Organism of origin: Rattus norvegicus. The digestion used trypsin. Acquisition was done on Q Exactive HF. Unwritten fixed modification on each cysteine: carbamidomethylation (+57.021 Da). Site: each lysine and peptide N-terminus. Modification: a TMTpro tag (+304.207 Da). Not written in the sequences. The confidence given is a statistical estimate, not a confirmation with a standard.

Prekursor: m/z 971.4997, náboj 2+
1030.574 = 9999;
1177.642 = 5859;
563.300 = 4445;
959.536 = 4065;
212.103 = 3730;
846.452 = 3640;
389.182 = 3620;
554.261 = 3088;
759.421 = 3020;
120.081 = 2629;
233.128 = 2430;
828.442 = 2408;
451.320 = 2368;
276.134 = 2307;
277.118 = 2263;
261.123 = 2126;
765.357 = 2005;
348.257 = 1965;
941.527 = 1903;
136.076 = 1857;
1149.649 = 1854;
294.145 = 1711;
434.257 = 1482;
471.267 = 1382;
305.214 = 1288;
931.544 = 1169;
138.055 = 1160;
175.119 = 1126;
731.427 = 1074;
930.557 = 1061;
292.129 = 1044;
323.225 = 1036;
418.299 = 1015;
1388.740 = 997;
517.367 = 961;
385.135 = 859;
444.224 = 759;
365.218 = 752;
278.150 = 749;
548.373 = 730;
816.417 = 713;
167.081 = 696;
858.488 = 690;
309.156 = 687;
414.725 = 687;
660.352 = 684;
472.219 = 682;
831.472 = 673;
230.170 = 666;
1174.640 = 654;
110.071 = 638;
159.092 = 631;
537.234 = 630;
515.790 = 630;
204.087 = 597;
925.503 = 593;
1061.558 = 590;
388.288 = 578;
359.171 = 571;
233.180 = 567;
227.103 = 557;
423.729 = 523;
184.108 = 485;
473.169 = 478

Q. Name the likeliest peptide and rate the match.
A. EEPVSLAFPNPYQF
Conf.: high

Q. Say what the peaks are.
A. 120.081 is immonium F | 136.076 is immonium Y | 184.108 is internal PN-CO | 212.103 is internal PN | 227.103 is internal EP | 233.128 is internal PY-CO | 261.123 is internal PY | 276.134 is y2-H2O | 277.118 is y2-NH3 | 292.129 is internal YQ | 294.145 is y2 | 305.214 is tag ion | 309.156 is internal PNP | 359.171 is internal FPN | 389.182 is internal PYQ | 434.257 is b1 | 472.219 is internal PNPY | 537.234 is y4-NH3 | 554.261 is y4 | 563.300 is b2 | 660.352 is b3 | 731.427 is a4 | 759.421 is b4 | 765.357 is y6 | 828.442 is b5-H2O | 846.452 is b5 | 931.544 is a6 | 941.527 is b6-H2O | 959.536 is b6 | 1030.574 is b7 | 1149.649 is a8 | 1177.642 is b8 | 1388.740 is b10